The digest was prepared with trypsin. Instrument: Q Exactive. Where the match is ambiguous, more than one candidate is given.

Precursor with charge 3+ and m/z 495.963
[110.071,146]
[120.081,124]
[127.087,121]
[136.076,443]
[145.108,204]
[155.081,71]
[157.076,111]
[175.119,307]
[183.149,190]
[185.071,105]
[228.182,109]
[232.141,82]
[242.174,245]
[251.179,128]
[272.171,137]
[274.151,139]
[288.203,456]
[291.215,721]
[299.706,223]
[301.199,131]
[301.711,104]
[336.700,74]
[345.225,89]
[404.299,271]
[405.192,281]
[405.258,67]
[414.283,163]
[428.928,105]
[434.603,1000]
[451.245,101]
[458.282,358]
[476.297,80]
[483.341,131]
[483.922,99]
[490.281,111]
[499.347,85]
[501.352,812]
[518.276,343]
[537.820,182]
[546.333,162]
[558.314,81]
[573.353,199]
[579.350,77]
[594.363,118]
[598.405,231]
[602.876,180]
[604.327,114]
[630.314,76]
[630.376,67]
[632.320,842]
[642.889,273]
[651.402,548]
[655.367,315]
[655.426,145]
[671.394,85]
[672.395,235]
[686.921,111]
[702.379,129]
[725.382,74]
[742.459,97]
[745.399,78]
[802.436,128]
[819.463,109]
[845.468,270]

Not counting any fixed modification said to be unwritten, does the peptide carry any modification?
Yes (acetylation on the N-terminus and an iTRAQ 4-plex tag on K5).

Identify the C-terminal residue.
Arginine, symbol R.

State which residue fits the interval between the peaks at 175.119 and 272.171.
The spacing comes out at 97.052. That corresponds to proline (P), residue mass 97.053.

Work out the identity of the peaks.
m/z 175.119: y1 +R
m/z 272.171: y2 +P
m/z 672.395: y5 +PFR
m/z 336.700: y5(2+)
m/z 819.463: y6 +F
m/z 546.333: y7(2+) +K(+144.10)
m/z 602.876: y8(2+) +I
m/z 651.402: y9(2+) +P
m/z 434.603: y9(3+)
m/z 686.921: y10(2+) +A
m/z 458.282: y10(3+)
m/z 558.314: y4-NH3
m/z 655.367: y5-NH3
m/z 802.436: y6-NH3
m/z 537.820: y7-NH3(2+)
m/z 594.363: y8-NH3(2+)
m/z 642.889: y9-NH3(2+)
m/z 483.341: internal PIK(+144.10)
m/z 120.081: imm(F)
m/z 145.108: cleaved tag

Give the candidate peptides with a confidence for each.
(+42.01)-AAPIK(+144.10)FPFRPR [high, 99%]